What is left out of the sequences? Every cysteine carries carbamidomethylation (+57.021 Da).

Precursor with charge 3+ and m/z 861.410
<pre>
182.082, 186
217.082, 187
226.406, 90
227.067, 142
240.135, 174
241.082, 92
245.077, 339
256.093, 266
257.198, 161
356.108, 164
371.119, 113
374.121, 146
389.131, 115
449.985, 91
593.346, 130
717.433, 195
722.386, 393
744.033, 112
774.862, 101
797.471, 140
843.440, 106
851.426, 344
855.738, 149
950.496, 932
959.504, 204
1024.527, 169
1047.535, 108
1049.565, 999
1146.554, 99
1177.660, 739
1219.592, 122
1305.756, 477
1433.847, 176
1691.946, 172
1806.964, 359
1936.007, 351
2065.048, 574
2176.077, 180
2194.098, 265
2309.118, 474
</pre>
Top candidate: GSEDEEEDEEKKKVVEERLAAY, 99%
Share of listed intensity explained: 89%
Cleavages seen: 16 of 21
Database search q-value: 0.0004
Protein match: Probable elongation factor 1-beta/1-delta 2 (eef-1B.2, Q9U2H9)
Position in protein: 142-163
Annotated peaks: 182.082 -> y1 | 593.346 -> y5 | 722.386 -> y6 | 851.426 -> y7 | 950.496 -> y8 | 1049.565 -> y9 | 1177.660 -> y10 | 1305.756 -> y11 | 1433.847 -> y12 | 717.433 -> y12(2+) | 1691.946 -> y14 | 1806.964 -> y15 | 1936.007 -> y16 | 2065.048 -> y17 | 2194.098 -> y18 | 2309.118 -> y19 | 1219.592 -> y20(2+) | 389.131 -> b4 | 959.504 -> y16-H2O(2+) | 2176.077 -> y18-H2O | 1146.554 -> y19-NH3(2+) | 256.093 -> b3-H2O | 371.119 -> b4-H2O | 855.738 -> precursor-NH3(3+) | 217.082 -> int(SE) | 227.067 -> int(ED-H2O) | 245.077 -> int(ED) | 257.198 -> int(KK) | 356.108 -> int(EDE-H2O) | 374.121 -> int(EDE)

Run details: Biological source: Caenorhabditis elegans. Sample conditions: strain: syp-4::ha(ie29); gfp::cosa-1(meIs8); genotype: HA-tagged SYP-4, GFP-tagged COSA-1; material: meiotic nuclei from germline; time: young adult (48 hours after L1); medium: peptone-enriched nematode growth medium with E. coli OP50; treatment: bait: anti-HA antibody (SYP-4::HA); extract: anti-HA immunoprecipitation, in-gel digestion. Enzyme used for proteolysis: chymotrypsin.